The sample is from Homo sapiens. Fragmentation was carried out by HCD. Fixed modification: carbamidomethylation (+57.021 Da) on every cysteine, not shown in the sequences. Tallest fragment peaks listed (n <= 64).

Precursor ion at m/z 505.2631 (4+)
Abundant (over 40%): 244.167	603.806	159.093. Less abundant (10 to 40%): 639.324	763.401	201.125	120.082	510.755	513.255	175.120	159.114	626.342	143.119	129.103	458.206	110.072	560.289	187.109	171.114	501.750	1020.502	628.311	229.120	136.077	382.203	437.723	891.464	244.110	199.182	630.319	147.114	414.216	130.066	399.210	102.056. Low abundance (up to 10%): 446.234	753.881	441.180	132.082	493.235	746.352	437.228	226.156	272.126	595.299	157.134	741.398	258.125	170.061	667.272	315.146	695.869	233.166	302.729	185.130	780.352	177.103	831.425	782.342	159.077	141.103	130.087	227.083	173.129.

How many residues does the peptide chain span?
It has 18 residues.

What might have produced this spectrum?
  VAWGVDLASVEQHINSHR, probability 0.99

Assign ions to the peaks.
175.12 y1, 399.21 y3, 513.26 y4, 626.34 y5, 763.40 y6, 382.20 y6 2+, 891.46 y7, 446.23 y7 2+, 1020.50 y8, 510.76 y8 2+, 560.29 y9 2+, 603.81 y10 2+, 639.32 y11 2+, 695.87 y12 2+, 831.43 y15 2+, 171.11 b2, 414.22 b4, 628.31 b6, 741.40 b7, 437.23 y7-H2O 2+, 437.72 y7-NH3 2+, 501.75 y8-H2O 2+, 630.32 y11-H2O 2+, 143.12 a2, 157.13 int. LA-CO, 159.08 int. AS, 159.11 int. SV-CO, 185.13 int. LA, 187.11 int. SV, 201.13 int. DL-CO, 229.12 int. DL, 244.11 int. WG, 258.13 int. AW, 272.13 int. GVD, 315.15 int. AWG, 458.21 int. WGVD, 102.06 imm E, 110.07 imm H, 159.09 imm W